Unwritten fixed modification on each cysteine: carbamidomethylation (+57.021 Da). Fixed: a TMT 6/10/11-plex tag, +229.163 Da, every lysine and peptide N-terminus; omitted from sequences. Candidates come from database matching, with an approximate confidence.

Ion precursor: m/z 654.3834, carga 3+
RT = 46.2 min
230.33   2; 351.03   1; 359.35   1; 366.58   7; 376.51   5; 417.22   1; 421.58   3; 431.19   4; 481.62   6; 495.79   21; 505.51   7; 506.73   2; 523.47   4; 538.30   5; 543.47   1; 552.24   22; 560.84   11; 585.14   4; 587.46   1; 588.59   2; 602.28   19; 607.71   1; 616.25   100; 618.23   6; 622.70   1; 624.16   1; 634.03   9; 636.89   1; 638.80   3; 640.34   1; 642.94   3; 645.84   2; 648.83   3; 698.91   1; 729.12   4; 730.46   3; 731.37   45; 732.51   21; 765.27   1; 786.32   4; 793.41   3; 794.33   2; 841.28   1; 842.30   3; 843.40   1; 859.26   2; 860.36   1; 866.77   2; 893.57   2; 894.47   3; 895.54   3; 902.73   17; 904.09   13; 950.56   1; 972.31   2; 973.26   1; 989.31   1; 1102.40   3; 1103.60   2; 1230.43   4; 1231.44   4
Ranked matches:
1. KLCELQPEEK (confidence 99%)
Mods: only the fixed ones
Error: +0.6 ppm
Cleavages seen: 6 of 9
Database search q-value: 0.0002
Protein match: DNA polymerase delta subunit 2 (POLD2, P49005)
Organism: Homo sapiens
Measured neutral mass: 1960.128 Da
Identified fragments:
634.03 → y3
731.37 → y4
859.26 → y5
495.79 → b4^2
552.24 → b5^2
616.25 → b6^2
729.12 → b8^2
793.41 → b9^2
732.51 → y4 isotope

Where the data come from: The origin of the sample is Homo sapiens. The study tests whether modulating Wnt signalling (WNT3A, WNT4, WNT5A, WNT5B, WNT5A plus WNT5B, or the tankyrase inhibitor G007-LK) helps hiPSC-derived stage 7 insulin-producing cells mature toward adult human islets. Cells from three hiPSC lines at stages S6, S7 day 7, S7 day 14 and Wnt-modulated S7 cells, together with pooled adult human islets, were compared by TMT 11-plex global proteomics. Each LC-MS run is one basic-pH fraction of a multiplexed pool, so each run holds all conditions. Conditions of this sample: run type: fraction series; material: hiPSC-derived pancreatic endocrine cells and adult pancreatic islets (mixed in TMT pool); extract: basic pH reversed-phase peptide fraction. Proteolysis: trypsin. Data were collected with CID fragmentation on Orbitrap Fusion. Fragment m/z values are accurate only to about 0.5.